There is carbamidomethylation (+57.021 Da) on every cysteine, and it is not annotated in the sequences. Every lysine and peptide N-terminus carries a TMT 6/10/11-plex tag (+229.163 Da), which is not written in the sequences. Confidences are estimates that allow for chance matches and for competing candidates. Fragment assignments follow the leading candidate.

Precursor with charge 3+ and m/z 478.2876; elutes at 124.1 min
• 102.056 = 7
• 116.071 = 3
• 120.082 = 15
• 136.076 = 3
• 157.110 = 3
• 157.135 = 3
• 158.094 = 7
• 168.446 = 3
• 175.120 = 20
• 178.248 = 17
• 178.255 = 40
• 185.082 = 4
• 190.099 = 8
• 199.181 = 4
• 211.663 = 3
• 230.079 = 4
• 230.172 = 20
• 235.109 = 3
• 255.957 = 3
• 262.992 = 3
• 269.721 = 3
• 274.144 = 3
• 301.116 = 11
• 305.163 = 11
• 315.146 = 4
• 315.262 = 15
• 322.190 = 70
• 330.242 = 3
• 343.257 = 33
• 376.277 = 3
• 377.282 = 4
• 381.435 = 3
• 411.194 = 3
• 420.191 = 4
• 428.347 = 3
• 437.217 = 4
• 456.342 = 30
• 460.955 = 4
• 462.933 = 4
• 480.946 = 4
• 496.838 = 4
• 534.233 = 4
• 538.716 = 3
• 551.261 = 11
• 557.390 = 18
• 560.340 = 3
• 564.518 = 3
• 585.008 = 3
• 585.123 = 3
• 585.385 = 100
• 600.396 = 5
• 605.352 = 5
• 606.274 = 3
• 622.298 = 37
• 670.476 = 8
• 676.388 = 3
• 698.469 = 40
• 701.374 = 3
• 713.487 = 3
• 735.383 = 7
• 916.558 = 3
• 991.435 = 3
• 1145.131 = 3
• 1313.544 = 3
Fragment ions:
| m/z | ion |
|---|---|
| 175.120 | y1 +R |
| 322.190 | y2 +F |
| 437.217 | y3 +D |
| 551.261 | y4 +N |
| 622.298 | y5 +A |
| 735.383 | y6 +I |
| 343.257 | b1 +L |
| 456.342 | b2 +L |
| 585.385 | b3 +E |
| 698.469 | b4 +L |
| 157.110 | y1-18 |
| 158.094 | y1-17 |
| 305.163 | y2-17 |
| 420.191 | y3-17 |
| 534.233 | y4-17 |
| 315.262 | a1 |
| 428.347 | a2 |
| 557.390 | a3 |
| 670.476 | a4 |
| 230.079 | internal-ND |
| 301.116 | internal-AND |
| 102.056 | imm(E) |
| 120.082 | imm(F) |
| 230.172 | whole tag |
Candidate: LLELIANDFR (very high, 99%)
Molecular formula: C63[13C]4H110N15[15N]O18
Error: +8.4 ppm
Share of listed intensity explained: 72%
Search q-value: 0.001
Species: Desulfitobacterium hafniense
Measured neutral mass: 1431.841 Da

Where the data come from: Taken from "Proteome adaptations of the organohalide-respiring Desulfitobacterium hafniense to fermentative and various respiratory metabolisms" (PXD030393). Sample species: Desulfitobacterium hafniense DCB-2. Sample conditions: strain: DCB-2; material: cells; extract: OFF-Gel peptide fraction; fraction: 01. Enzyme: trypsin. The measurements used Orbitrap Fusion Lumos as the mass spectrometer and HCD for fragmentation.